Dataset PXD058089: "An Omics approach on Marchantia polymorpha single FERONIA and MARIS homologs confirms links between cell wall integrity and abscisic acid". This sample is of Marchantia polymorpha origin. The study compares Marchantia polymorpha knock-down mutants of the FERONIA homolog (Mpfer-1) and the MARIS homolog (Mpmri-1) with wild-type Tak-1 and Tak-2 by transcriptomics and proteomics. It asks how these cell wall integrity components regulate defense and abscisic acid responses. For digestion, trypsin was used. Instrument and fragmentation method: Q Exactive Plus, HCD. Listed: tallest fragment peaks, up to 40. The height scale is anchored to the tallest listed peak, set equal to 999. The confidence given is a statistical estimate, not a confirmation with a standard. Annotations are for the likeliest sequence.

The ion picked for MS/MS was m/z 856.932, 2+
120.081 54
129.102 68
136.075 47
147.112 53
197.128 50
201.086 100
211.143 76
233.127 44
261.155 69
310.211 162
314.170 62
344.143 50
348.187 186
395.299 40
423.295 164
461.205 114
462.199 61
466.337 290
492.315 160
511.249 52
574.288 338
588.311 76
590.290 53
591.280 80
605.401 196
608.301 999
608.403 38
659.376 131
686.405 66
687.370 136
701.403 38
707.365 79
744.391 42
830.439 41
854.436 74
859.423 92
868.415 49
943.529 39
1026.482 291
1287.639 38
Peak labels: 147.112 y(1) +K; 261.155 y(2) +N; 348.187 y(3) +S; 511.249 y(4) +Y; 608.301 y(5) +P; 707.365 y(6) +V; 854.436 y(7) +F; 1026.482 y(9) +GD; 211.143 b(2) +LP; 310.211 b(3) +V; 423.295 b(4) +L; 574.288 b(5) +C(+47.98); 687.370 b(6) +I; 744.391 b(7) +G; 859.423 b(8) +D; 129.102 y(1)-H2O; 590.290 y(5)-H2O; 591.280 y(5)-NH3; 395.299 a(4); 659.376 a(6); 197.128 int. PV; 461.205 int. PVLC(+47.98); 462.199 int. PYSN; 120.081 immonium F; 136.075 immonium Y
Top candidate: LPVLC(+47.98)IGDFVPYSNK [strong, 90%]
Molecular formula: C78H121N17O24S | Intensity explained: 73% | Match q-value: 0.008 | Neutral mass: 1711.849 Da | Order not fixed by the main ion series: L1-P2